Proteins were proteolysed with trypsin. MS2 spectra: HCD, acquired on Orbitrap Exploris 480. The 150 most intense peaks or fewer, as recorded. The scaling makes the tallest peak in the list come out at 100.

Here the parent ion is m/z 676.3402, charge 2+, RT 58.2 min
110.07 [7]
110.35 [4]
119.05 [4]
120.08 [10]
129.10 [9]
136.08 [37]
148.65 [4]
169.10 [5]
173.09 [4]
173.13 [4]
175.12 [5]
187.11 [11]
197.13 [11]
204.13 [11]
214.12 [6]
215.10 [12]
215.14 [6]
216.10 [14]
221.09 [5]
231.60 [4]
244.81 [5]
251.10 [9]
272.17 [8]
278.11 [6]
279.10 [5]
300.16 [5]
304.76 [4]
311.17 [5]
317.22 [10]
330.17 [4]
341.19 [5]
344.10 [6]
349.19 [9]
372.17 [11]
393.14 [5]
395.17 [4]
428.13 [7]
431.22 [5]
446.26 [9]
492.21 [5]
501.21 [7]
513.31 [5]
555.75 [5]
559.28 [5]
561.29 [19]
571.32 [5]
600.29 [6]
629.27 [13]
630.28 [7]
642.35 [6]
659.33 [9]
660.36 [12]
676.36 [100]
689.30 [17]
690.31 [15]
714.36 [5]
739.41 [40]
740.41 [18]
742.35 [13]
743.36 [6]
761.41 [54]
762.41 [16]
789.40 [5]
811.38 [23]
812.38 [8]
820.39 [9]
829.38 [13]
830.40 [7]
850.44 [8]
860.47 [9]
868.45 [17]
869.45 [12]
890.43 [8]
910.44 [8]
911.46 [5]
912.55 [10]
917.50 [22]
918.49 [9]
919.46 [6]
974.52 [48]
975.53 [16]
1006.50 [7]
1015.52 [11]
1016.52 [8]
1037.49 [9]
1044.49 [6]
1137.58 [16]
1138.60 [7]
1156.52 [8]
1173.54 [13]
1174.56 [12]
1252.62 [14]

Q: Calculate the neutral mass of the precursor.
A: Take the m/z, subtract 1.00728, multiply what remains by 2, and you get 1350.666 Da.

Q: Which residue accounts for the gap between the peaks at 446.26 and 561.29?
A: It works out to 115.03, which fits aspartate (D) (residue mass 115.03).

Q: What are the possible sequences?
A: VDYGGVTVDELGK [secure]

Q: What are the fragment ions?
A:
204.13 y2
317.22 y3
446.26 y4
561.29 y5
660.36 y6
761.41 y7
860.47 y8
917.50 y9
974.52 y10
1137.58 y11
1252.62 y12
215.10 b2
492.21 b5
129.10 y1-H2O
642.35 y6-H2O
187.11 a2
278.11 int. YGG
300.16 int. ELG
393.14 int. DYGG
136.08 Y immonium
762.41 y7 13C
975.53 y10 13C
1138.60 y11 13C

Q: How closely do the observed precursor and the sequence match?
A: Using the theoretical m/z of 676.3406, one obtains an error of -0.6 ppm.